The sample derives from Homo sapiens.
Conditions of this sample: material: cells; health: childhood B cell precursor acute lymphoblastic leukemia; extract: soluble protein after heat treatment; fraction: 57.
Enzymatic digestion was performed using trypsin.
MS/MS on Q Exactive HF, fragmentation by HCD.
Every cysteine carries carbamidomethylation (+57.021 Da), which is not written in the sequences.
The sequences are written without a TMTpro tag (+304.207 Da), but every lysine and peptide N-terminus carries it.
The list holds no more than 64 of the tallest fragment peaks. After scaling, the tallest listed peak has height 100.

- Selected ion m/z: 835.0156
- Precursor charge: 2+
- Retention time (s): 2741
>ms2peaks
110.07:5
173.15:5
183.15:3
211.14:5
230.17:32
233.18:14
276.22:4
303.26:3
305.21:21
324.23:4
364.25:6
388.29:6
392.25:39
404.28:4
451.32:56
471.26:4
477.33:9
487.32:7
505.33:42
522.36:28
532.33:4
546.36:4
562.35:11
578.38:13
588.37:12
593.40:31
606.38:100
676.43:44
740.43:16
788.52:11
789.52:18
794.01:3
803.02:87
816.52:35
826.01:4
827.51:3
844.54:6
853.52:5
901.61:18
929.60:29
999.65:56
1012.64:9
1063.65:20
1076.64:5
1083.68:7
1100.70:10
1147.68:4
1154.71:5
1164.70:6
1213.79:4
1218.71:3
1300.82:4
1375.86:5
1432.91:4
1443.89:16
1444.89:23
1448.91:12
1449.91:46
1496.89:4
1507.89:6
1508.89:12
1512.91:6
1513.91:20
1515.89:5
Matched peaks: 451.32 y1; 522.36 y2; 593.40 y3; 740.43 y4; 853.52 y5; 1063.65 y7; 532.33 y7²⁺; 1164.70 y8; 392.25 b1; 505.33 b2; 606.38 b3; 816.52 b5; 929.60 b6; 1076.64 b7; 1147.68 b8; 1218.71 b9; 676.43 y4-CH4SO; 789.52 y5-CH4SO; 999.65 y7-CH4SO; 1100.70 y8-CH4SO; 1213.79 y9-CH4SO; 487.32 b2-H2O; 588.37 b3-H2O; 1012.64 b7-CH4SO; 1083.68 b8-CH4SO; 1154.71 b9-CH4SO; 364.25 a1; 477.33 a2; 578.38 a3; 788.52 a5; 901.61 a6; 803.02 precursor-CH4SO²⁺; 826.01 precursor-H2O²⁺; 183.15 int. PL-CO; 211.14 int. PL; 324.23 int. PLI; 471.26 int. PLIM[+15.9949]; 305.21 cleaved tag
Best match: SLTPLIM[+15.9949]AAK
Probability: 99%
Protein: Serine/threonine-protein kinase PAK 2 (PAK2, Q13177)